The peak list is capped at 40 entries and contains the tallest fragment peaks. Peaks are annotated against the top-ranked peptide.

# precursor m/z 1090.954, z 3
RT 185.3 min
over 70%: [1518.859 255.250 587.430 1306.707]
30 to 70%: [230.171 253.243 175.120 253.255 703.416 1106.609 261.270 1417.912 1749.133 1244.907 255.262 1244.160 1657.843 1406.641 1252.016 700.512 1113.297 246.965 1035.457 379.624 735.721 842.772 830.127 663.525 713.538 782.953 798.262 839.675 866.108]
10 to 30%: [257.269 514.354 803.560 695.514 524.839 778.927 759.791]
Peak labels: y1 175.120; y10 1106.609; y12 1306.707; y14 1518.859; b1 587.430; b2 700.512; b5(2+) 524.839; b8(2+) 703.416; intact tag 230.171
ID: (tmt)-K(tmt)LPHNLEDFAEVITVNTVGSFNVIR (very likely)
Chemical formula: C143[13C]8H242N36[15N]2O42
Monoisotopic mass: 3269.8178 Da
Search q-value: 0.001

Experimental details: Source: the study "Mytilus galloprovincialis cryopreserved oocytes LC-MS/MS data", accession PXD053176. Species of origin: Mytilus galloprovincialis. Sample details: material: oocytes; multiplexed conditions: seawater control, DMSO 1.5 M, ethylene glycol 1.5 M, each cryoprotectant with flash freezing or monitored slow freezing; fraction: 8. enzyme=trypsin. Analysis was carried out on LTQ Orbitrap Elite.